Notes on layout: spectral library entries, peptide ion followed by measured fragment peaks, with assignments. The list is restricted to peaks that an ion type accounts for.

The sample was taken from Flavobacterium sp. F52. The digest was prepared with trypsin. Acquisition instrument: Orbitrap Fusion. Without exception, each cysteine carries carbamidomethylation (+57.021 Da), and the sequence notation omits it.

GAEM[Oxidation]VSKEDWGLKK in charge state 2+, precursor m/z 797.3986
230.114 3 a3
258.106 7 b3
405.141 4 b4
476.216 4 a5
504.211 5 b5
603.755 5 b11²⁺
631.385 16 y5
659.853 4 y11-H2O²⁺
668.842 7 y11²⁺
669.346 8 y11²⁺+i
724.368 3 y12-H2O²⁺
733.355 18 y12²⁺
765.401 100 prec-CH4SO²⁺
788.390 45 prec-H2O²⁺
848.384 3 b8
875.456 4 y7
963.408 16 b9
1090.576 7 y9
Chance of being right: 99%

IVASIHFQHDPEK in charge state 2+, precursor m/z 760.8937
276.153 10 y2
353.218 44 b4-H2O
371.229 38 b4
373.209 100 y3
413.194 15 internal HFQ
466.300 8 b5-H2O
484.311 5 b5
488.232 21 y4
517.278 6 b9²⁺
517.784 6 b9²⁺+i
519.243 10 y8²⁺
528.218 12 internal FQHD
574.795 11 b10²⁺
575.781 16 y9²⁺
593.376 7 a6
619.295 45 y10²⁺
621.371 31 b6
625.291 31 y5
645.820 8 y11-H2O²⁺
654.818 87 y11²⁺
687.834 14 b12²⁺
704.350 36 y12²⁺
704.852 43 y12²⁺+i
751.885 26 prec-H2O²⁺
752.387 48 prec-NH3²⁺
753.356 32 y6
768.438 21 b7
896.499 11 b8
900.418 17 y7
1037.476 43 y8
1130.562 7 b10-H2O
1148.580 19 b10
1149.584 22 b10+i
1150.564 13 y9
Chance of being right: 99%

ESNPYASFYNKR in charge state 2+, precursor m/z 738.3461
375.163 6 internal NPY
417.255 6 y3
563.297 7 y4-NH3
573.289 100 y9²⁺
574.214 14 b5-NH3
580.320 5 y4
621.797 12 y10-NH3²⁺
630.310 33 y10²⁺
630.811 37 y10²⁺+i
644.270 5 b6-H2O
662.282 12 b6
665.322 11 y11-NH3²⁺
727.386 13 y5
729.343 76 prec-H2O²⁺
814.420 62 y6
885.453 45 y7
1048.515 10 y8
1145.577 20 y9
Chance of being right: 99%